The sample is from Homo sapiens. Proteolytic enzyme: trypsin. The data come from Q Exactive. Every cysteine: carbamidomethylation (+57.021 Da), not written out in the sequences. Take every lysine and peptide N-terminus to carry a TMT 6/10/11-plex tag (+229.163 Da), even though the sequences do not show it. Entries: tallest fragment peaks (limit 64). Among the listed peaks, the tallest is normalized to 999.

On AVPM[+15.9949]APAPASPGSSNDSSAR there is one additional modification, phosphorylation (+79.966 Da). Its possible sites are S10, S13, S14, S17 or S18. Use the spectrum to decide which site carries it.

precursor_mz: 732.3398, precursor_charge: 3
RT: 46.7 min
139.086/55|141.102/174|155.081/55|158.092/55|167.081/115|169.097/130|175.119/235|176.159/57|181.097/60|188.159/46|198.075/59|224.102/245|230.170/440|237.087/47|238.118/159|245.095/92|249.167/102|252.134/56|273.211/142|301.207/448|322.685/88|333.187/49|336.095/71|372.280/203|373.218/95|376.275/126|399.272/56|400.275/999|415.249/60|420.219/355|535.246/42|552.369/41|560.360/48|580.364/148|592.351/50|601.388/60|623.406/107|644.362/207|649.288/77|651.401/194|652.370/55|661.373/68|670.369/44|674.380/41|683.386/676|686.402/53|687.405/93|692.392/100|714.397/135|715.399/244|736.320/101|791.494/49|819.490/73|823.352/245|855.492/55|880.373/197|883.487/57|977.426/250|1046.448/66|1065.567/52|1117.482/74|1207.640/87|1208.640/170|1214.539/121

Answer: S10 (AVPM[+15.9949]APAPAS[+79.9663]PGSSNDSSAR). Ion evidence (y8 at 823.352, y9 at 880.373 and y10 at 977.426) fits S10, not S13. Fits S10, not S14: y8 at 823.352, y9 at 880.373 and y10 at 977.426. S10, not S17, is consistent with y4 at 420.219, y8 at 823.352 and y10 at 977.426.

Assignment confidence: 99%
Assignments:
* 175.119 = y1 +R
* 333.187 = y3 +SA
* 420.219 = y4 +S
* 535.246 = y5 +D
* 649.288 = y6 +N
* 736.320 = y7 +S
* 823.352 = y8 +S
* 880.373 = y9 +G
* 977.426 = y10 +P
* 301.207 = b1 +A
* 400.275 = b2 +V
* 644.362 = b4 +PM[+15.9949]
* 715.399 = b5 +A
* 883.487 = b7 +PA
* 158.092 = y1-NH3
* 1046.448 = y11-H3PO4
* 1117.482 = y12-H3PO4
* 1214.539 = y13-H3PO4
* 580.364 = b4-CH4SO
* 651.401 = b5-CH4SO
* 819.490 = b7-CH4SO
* 273.211 = a1
* 372.280 = a2
* 687.405 = a5
* 855.492 = a7
* 141.102 = int AP-CO
* 155.081 = int PG
* 169.097 = int AP
* 245.095 = int PM[+15.9949]
* 336.095 = int PAS[+79.9663]
* 230.170 = cleaved tag